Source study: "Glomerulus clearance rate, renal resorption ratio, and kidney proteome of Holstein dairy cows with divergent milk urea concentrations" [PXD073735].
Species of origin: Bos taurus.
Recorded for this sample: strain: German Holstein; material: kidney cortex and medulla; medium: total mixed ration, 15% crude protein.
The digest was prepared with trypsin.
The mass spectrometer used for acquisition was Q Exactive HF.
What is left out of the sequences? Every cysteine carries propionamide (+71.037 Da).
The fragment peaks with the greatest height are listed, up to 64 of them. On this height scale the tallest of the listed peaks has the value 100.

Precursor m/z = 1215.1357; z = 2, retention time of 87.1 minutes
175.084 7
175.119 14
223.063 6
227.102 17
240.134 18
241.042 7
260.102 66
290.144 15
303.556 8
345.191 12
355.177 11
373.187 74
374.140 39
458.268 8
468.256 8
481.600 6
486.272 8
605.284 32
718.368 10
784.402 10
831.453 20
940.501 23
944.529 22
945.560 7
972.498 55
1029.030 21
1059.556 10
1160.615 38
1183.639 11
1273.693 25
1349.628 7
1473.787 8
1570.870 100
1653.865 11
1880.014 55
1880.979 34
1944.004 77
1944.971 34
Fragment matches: 175.12 y1, 290.14 y2, 605.28 y5, 718.37 y6, 831.45 y7, 944.53 y8, 1059.56 y9, 1160.62 y10, 1273.69 y11, 1473.79 y13, 1570.87 y14, 1944.00 y17, 972.50 y17²⁺, 1029.03 y18²⁺, 260.10 b2, 373.19 b3, 486.27 b4, 940.50 y17-CH4SO²⁺, 355.18 b3-H2O, 468.26 b4-H2O, 345.19 a3, 227.10 internal PE
Suggested sequence: GW[Oxidation]ILPEM[Oxidation]PSLITDILLSLDDR (70%)